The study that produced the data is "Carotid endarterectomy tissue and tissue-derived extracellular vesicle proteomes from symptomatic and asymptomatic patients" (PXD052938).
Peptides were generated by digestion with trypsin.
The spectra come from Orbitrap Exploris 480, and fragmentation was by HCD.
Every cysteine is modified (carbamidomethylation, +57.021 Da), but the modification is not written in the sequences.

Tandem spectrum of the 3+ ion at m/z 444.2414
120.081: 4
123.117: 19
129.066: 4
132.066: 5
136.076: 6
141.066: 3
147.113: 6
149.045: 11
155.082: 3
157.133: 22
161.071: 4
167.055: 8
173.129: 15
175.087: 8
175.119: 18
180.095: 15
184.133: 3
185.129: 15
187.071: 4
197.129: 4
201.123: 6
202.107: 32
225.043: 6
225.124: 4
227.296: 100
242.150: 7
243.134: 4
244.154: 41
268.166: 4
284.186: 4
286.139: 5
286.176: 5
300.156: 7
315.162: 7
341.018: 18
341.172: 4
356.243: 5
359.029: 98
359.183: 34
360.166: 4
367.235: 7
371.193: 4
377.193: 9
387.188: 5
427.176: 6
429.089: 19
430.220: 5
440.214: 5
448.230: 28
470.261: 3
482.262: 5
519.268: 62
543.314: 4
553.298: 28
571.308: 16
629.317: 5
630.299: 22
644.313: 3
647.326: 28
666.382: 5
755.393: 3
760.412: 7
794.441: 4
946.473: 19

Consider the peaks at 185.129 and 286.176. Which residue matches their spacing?
The separation is 101.047, consistent with threonine (T) at residue mass 101.048.

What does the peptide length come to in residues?
12 residues in total.

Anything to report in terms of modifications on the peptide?
Yes, record oxidation on W11.

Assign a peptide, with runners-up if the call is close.
LATVGELQAAW(+15.99)R (confidence 90%)

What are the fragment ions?
519.268 is y4, 359.183 is y2-H2O, 647.326 is y5, 448.230 is y3, 553.298 is b6-H2O, 630.299 is y5-NH3, 157.133 is a2, 946.473 is y8, 175.119 is y1, 571.308 is b6, 185.129 is b2, 377.193 is y2, 300.156 is int(GEL), 760.412 is y6, 367.235 is b4-H2O, 286.139 is int(VGE), 666.382 is b7-H2O, 430.220 is y3-H2O, 286.176 is b3, 387.188 is int(TVGE), 794.441 is b8-H2O, 268.166 is b3-H2O, 371.193 is int(ELQ), 543.314 is a6, 360.166 is y2-NH3